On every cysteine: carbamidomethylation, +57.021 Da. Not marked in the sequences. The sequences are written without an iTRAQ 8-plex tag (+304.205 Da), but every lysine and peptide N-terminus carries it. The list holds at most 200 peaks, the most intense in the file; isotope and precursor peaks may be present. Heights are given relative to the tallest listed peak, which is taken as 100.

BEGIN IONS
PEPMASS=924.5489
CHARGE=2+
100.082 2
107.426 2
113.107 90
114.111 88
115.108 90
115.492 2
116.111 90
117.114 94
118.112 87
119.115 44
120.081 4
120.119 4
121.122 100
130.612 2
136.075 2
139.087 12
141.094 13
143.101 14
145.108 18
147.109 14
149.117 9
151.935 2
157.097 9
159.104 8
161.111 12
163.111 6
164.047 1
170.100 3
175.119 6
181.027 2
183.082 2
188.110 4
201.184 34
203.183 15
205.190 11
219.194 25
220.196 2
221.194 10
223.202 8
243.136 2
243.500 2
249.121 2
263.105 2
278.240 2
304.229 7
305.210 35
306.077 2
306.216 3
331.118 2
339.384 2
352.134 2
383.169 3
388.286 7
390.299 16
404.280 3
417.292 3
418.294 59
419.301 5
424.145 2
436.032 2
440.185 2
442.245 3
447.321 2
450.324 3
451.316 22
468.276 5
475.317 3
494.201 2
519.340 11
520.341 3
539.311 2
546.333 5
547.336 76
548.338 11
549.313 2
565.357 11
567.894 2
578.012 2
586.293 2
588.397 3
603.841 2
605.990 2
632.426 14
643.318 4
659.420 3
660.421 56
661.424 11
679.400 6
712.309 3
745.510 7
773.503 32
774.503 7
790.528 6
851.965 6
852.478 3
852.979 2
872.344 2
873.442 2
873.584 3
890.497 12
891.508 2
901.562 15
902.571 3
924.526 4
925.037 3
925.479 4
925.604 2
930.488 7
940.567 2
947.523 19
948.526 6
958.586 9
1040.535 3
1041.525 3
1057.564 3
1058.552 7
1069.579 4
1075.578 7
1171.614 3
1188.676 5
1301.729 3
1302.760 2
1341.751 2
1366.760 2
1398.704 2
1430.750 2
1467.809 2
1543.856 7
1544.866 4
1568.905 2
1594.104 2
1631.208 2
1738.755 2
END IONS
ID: IELLQGPNNNK
Match confidence: almost certain, 99%
Also possible: none in contention
Mods: only the fixed ones; Explained intensity: 73%; Backbone bonds with an ion: 9 of 10; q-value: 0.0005; Precursor neutral mass: 1847.083 Da; Stretches of unproven order: P7-N8
Ions assigned:
451.316,y1 +K
565.357,y2 +N
679.400,y3 +N
890.497,y5 +PN
947.523,y6 +G
1075.578,y7 +Q
1301.729,y9 +LL
418.294,b1 +I
547.336,b2 +E
660.421,b3 +L
773.503,b4 +L
901.562,b5 +Q
958.586,b6 +G
930.488,y6-NH3
1058.552,y7-NH3
940.567,b6-H2O
390.299,a1
519.340,a2
632.426,a3
745.510,a4
440.185,internal PNNN
305.210,whole tag
113.107,tag reporter
114.111,tag reporter
115.108,tag reporter
116.111,tag reporter
117.114,tag reporter
118.112,tag reporter
119.115,tag reporter
120.119,tag reporter
121.122,tag reporter
306.216,whole tag isotope
419.301,b1 isotope
520.341,a2 isotope
548.338,b2 isotope
661.424,b3 isotope
774.503,b4 isotope
891.508,y5 isotope
902.571,b5 isotope
948.526,y6 isotope

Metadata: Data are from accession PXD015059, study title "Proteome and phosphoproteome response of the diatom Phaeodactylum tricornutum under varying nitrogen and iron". The sample material stems from Phaeodactylum tricornutum. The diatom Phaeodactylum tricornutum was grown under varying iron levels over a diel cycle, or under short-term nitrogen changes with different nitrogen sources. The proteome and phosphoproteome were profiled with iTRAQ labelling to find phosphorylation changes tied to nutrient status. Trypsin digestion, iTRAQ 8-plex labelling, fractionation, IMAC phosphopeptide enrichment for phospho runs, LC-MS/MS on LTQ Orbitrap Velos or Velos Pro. Recorded for this sample: material: cells. Enzyme: trypsin. The data come from LTQ Orbitrap Velos.